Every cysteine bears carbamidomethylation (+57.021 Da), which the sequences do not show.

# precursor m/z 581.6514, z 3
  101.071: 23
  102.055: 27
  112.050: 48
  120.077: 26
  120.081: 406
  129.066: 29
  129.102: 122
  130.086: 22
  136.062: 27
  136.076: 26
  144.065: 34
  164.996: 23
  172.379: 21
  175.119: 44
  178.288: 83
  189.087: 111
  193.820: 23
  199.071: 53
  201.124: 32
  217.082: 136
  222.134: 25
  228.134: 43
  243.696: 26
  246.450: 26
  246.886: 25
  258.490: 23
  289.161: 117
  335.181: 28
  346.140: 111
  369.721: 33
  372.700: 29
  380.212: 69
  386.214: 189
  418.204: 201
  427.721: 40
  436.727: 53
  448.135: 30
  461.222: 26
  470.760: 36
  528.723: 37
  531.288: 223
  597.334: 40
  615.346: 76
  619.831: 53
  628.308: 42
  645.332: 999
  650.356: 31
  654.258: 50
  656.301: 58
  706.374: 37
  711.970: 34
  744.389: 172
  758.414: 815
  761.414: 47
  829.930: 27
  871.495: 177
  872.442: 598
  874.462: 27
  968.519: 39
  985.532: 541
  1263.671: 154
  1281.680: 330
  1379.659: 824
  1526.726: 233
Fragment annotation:
645.33: y5
758.41: y6
872.44: b8
985.53: b9
531.29: y4
418.20: y3
871.50: y7
744.39: b7
217.08: internal-SE
289.16: y2
189.09: internal-SE-CO
615.35: b6
199.07: internal-SE-H2O
436.73: b8^2+
175.12: y1
228.13: internal-IN
628.31: y5-NH3
597.33: b6-H2O
427.72: b8-H2O^2+
201.12: internal-LS
372.70: b7^2+
102.06: imm. E
101.07: imm. Q
Assignment: KLSQASEQIINLENR (high, 99%)
Molecular formula: C73H127N23O26 | Calculated monoisotopic mass: 1741.9323 Da | Mass error: +0.1 ppm | Share of listed intensity explained: 57% | Bond coverage: 9 of 14 | From protein: Uncharacterized protein (A0A913WWE5) | Protein positions: 1611-1625

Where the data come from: Species of origin: Exaiptasia diaphana. Sample conditions: material: whole anemones; extract: TiO2 phosphopeptide enrichment after high pH fractionation. The enzyme used for digestion was trypsin. Processing: isotope clusters collapsed and converted to charge 1; other peaks left as measured.